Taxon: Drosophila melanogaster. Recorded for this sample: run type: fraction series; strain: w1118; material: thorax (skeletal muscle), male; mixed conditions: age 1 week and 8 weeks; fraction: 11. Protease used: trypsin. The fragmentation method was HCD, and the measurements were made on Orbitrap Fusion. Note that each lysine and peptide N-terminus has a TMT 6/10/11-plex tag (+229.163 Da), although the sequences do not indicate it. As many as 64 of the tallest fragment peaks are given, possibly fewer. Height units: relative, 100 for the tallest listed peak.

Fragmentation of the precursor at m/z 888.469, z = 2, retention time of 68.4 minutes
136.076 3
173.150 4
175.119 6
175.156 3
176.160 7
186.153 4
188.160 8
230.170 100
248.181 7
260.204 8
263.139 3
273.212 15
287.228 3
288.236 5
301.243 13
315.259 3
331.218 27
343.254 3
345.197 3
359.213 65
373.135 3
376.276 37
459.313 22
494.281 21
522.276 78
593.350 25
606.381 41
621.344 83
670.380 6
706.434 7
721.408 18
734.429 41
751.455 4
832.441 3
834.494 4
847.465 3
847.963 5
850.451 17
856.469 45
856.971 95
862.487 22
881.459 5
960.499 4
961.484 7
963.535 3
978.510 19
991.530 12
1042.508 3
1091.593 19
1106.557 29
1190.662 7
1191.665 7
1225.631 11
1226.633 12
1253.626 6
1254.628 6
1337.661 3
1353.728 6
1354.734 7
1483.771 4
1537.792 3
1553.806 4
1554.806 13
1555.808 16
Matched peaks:
mz,ion
376.276,y1
670.380,y3
1042.508,y6
359.213,b1
522.276,b2
621.344,b3
734.429,b4
862.487,b5
991.530,b6
1106.557,b7
1253.626,b8
459.313,y2-CH4SO
606.381,y3-CH4SO
721.408,y4-CH4SO
850.451,y5-CH4SO
978.510,y6-CH4SO
1091.593,y7-CH4SO
1190.662,y8-CH4SO
1353.728,y9-CH4SO
331.218,a1
494.281,a2
593.350,a3
706.434,a4
834.494,a5
963.535,a6
1225.631,a8
856.469,precursor-CH4SO²⁺
263.139,internal YV
373.135,internal QED
136.076,imm. Y
230.170,cleaved tag
1191.665,y8-CH4SO+i
1226.633,a8+i
1254.628,b8+i
1354.734,y9-CH4SO+i
Top hit: EYVIQEDFM[Oxidation]K (99%)
Mods: oxidation on M9
Formula: C75[13C]8H128N14[15N]2O24S
Monoisotopic mass: 1774.9217 Da
Bonds covered: 9 of 9
Neutral mass: 1774.923 Da